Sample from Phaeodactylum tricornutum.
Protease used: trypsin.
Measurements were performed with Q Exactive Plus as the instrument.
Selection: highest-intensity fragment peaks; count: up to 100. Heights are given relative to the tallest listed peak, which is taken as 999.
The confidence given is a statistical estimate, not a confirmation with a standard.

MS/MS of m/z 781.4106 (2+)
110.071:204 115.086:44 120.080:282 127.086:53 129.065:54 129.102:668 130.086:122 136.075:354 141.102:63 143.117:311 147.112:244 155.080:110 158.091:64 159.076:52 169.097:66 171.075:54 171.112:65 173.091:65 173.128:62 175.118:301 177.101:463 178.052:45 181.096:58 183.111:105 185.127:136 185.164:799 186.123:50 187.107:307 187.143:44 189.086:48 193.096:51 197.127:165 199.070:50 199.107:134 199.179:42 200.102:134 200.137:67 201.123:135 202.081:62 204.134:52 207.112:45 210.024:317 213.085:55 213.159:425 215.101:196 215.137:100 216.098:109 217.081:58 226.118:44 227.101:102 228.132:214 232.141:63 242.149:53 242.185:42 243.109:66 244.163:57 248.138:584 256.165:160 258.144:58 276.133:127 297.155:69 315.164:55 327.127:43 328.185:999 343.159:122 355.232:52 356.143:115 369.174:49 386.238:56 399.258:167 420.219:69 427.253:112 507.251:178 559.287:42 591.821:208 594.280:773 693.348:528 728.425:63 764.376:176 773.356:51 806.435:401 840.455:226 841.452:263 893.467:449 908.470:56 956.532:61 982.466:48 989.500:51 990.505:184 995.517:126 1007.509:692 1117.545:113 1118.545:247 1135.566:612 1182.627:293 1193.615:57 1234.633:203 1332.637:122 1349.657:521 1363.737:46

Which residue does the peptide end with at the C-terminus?
That is arginine (R).

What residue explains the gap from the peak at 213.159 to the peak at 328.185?
The separation is 115.026, consistent with aspartate (D) at residue mass 115.027.

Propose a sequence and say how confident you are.
IVDVQNSLVSSSTGR, near certain

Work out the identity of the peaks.
175.118 → y1 +R
232.141 → y2 +G
420.219 → y4 +ST
507.251 → y5 +S
594.280 → y6 +S
693.348 → y7 +V
806.435 → y8 +L
893.467 → y9 +S
1007.509 → y10 +N
1135.566 → y11 +Q
1234.633 → y12 +V
1349.657 → y13 +D
213.159 → b2 +IV
328.185 → b3 +D
427.253 → b4 +V
158.091 → y1-NH3
989.500 → y10-H2O
1117.545 → y11-H2O
1118.545 → y11-NH3
559.287 → y11-H2O²⁺
1332.637 → y13-NH3
185.164 → a2
399.258 → a4
159.076 → TG internal
169.097 → VS-H2O internal
171.075 → ST-H2O internal
173.128 → SL-CO internal
183.111 → SL-H2O internal
187.107 → VS internal
189.086 → ST internal
200.137 → VQ-CO internal
201.123 → SL internal
202.081 → NS internal
215.101 → VD internal
228.132 → VQ internal
243.109 → QN internal
297.155 → NSL-H2O internal
315.164 → NSL internal
343.159 → DVQ internal